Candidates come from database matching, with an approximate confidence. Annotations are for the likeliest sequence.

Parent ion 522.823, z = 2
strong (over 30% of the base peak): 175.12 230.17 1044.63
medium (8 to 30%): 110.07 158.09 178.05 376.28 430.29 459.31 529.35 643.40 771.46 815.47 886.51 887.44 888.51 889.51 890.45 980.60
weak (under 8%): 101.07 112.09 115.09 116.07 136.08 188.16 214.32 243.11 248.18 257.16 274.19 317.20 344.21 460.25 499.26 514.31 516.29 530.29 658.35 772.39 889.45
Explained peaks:
1044.63  precursor
175.12  y1
230.17  cleaved tag
643.40  b4
430.29  b2
529.35  b3
771.46  b5
158.09  y1-NH3
101.07  Imm-Q
112.09  Imm-R-NH3
317.20  b1
257.16  y2-NH3
514.31  precursor-NH3^2
499.26  y4-NH3
274.19  y2
516.29  y4
Plausible peptides:
  [+229.1629]-SIVNQVR | 0.99
Modifications: a TMT 6/10/11-plex tag on the N-terminus
Formula: C42[13C]4H82N13[15N]O13
Theoretical neutral mass: 1043.6290 Da
Matched intensity: 58%
Source protein: DDB1- and CUL4-associated factor 5 (DCAF5, Q96JK2)
Taxon: Homo sapiens
Observed mass: 1043.631 Da

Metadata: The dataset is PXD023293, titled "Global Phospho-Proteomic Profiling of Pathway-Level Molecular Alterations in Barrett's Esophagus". Material from Homo sapiens was analysed. Protein cleavage by trypsin. Which instrument? Q Exactive HF-X. Multiply charged fragments may be listed at their singly charged m/z, since the data were charge-deconvoluted.